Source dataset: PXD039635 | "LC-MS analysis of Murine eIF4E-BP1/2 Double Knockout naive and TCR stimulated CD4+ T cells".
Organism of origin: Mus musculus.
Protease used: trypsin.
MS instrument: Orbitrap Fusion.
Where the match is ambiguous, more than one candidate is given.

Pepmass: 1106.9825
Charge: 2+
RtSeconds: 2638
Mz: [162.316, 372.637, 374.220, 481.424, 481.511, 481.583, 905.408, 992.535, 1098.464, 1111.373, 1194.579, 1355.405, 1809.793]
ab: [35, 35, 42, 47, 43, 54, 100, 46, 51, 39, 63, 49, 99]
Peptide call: SSTQPDNSSDSDYDLQVAQR (confidence 60%) or other (confidence 40%)
Observed mass: 2211.950 Da
Matched peaks:
ion	m/z
y3	374.220
y8	992.535
y10	1194.579
y16	1809.793
y16^2+	905.408
prec-NH3^2+	1098.464